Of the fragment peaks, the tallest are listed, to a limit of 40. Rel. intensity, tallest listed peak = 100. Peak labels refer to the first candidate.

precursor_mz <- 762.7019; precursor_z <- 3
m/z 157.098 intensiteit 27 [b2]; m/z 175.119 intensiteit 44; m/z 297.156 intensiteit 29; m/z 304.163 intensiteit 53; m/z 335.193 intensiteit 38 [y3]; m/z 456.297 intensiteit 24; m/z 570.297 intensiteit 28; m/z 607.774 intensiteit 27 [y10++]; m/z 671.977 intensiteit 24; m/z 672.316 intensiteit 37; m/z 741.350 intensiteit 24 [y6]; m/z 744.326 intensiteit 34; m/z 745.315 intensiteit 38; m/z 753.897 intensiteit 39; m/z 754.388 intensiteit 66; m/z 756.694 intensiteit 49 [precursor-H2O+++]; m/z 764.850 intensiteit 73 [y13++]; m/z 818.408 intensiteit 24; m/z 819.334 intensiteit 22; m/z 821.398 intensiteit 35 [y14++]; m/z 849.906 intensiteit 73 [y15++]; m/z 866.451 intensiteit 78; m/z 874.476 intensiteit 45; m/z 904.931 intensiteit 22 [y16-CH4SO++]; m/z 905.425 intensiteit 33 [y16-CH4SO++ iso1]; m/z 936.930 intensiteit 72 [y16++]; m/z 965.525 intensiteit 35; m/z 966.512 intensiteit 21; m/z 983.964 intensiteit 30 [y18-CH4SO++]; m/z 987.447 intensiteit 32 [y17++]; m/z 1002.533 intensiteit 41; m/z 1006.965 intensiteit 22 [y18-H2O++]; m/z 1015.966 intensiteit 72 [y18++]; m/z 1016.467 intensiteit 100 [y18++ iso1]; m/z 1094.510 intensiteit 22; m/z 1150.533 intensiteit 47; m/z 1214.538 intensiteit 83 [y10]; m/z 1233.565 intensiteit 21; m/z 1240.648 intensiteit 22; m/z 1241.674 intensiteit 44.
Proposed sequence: VGVGTC[Propionamide]GIADKPM[Oxidation]TQYQDTSK
Match probability: 0.90
Monoisotopic mass: 2285.0668 Da
Mass error: +7.5 ppm
Matched intensity: 49%
Bond coverage: 10 of 20
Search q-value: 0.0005
Source protein: Survival of motor neuron-related-splicing factor 30 (SMNDC1, O75940)
Neutral mass: 2285.084 Da
Stretches of unproven order: V1-G2, A9-K11, P12-Q15, Y16-D18, T19-K21

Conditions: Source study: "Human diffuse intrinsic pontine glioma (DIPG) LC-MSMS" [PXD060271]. The sample derives from Homo sapiens. Sample details: material: cells; extract: anti-Flag immunoprecipitation. The proteins had been digested by trypsin. Which instrument and fragmentation? Q Exactive HF and HCD.